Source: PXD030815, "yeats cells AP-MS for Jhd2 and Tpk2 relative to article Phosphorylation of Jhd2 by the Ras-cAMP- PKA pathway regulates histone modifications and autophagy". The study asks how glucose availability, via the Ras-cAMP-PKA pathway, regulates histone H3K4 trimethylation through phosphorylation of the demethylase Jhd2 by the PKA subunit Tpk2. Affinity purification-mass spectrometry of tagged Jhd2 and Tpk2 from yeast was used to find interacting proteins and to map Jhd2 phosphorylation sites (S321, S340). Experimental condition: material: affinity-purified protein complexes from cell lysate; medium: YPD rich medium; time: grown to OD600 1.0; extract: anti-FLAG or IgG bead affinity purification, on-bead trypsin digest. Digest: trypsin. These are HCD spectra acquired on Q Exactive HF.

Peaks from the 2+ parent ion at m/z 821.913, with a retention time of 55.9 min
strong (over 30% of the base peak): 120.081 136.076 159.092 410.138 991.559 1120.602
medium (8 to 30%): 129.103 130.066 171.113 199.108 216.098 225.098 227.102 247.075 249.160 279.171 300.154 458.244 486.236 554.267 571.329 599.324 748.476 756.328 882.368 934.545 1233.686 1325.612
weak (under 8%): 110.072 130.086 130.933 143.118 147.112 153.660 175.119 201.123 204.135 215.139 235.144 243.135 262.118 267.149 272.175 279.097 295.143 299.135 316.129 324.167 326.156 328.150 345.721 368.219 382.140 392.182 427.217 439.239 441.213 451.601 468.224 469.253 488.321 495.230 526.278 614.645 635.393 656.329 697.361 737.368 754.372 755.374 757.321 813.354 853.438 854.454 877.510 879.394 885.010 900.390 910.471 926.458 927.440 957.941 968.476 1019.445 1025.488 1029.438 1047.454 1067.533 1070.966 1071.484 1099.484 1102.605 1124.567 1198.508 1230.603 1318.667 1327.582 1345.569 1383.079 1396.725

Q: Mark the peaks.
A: [(175.12, "y1 +R"), (488.32, "y4 +SLL"), (635.39, "y5 +F"), (748.48, "y6 +L"), (877.51, "y7 +E"), (934.55, "y8 +G"), (991.56, "y9 +G"), (1120.60, "y10 +E"), (1233.69, "y11 +I"), (247.08, "b2 +MD"), (410.14, "b3 +Y"), (1102.61, "y10-H2O"), (382.14, "a3"), (201.12, "int SL"), (215.14, "int IE-CO"), (243.14, "int IE"), (279.10, "int DY"), (300.15, "int IEG"), (392.18, "int DYI"), (120.08, "immonium F"), (136.08, "immonium Y")]

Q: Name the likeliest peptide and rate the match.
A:
  MDYIEGGELFSLLR	0.99

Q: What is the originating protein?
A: cAMP-dependent protein kinase type 3 (TPK3, P05986), residues 165 to 178 (shared; other genes: 2).

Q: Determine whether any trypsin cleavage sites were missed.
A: None.

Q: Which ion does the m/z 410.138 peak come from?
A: The signal at m/z 410.138 corresponds to b3, namely the first 3 residues (MDY), charge 1+.

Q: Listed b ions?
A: b2 and b3.